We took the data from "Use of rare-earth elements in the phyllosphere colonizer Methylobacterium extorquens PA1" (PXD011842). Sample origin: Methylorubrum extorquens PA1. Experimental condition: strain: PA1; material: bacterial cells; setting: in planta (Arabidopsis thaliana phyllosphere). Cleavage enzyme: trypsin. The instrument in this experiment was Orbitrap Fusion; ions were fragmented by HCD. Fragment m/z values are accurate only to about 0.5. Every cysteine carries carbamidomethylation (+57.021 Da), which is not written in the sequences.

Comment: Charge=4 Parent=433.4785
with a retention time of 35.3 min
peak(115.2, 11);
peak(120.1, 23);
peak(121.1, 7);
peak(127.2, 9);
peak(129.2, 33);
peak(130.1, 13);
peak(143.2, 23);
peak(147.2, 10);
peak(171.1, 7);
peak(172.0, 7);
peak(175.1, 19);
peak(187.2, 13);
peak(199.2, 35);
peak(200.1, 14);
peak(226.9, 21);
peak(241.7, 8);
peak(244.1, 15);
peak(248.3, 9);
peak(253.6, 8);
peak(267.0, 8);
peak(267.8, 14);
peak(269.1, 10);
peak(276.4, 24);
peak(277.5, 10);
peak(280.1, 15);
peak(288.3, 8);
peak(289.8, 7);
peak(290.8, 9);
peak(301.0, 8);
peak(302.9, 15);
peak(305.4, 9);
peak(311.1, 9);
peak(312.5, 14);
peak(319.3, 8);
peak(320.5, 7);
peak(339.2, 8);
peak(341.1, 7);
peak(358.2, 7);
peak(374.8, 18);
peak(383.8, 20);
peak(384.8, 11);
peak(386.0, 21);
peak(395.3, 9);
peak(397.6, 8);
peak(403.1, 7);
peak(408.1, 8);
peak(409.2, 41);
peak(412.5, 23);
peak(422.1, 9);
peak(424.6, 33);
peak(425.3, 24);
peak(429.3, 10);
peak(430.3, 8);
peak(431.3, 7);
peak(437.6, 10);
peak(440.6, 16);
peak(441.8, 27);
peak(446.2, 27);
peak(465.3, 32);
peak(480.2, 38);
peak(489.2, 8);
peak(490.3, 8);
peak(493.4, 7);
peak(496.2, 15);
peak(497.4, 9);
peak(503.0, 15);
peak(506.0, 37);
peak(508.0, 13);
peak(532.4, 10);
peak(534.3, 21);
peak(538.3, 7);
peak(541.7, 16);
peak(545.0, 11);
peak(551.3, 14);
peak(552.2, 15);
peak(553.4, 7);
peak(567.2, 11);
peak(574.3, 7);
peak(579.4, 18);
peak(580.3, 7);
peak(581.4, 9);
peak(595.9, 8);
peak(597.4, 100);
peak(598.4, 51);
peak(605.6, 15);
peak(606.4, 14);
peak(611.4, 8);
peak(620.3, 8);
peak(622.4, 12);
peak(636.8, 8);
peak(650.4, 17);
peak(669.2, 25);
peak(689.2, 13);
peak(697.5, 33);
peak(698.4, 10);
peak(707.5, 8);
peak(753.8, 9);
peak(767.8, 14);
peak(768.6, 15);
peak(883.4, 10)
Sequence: AAHEAVAAGADGITAHLR
Assignment confidence: confident
Other possibilities: none in contention
Elemental formula: C73H119N25O24 | Monoisotopic mass: 1729.8860 Da | Error: -0.6 ppm | Bond coverage: 12 of 17 | Protein: Pyridoxine 5'-phosphate synthase (pdxJ, A0A2N9AS72)
Peak labels:
175.1,y(1)+
288.3,y(2)+
425.3,y(3)+
496.2,y(4)+
597.4,y(5)+
506.0,y(10)++
143.2,b(2)+
280.1,b(3)+
409.2,b(4)+
480.2,b(5)+
579.4,b(6)+
650.4,b(7)+
598.4,y(5)+ 13C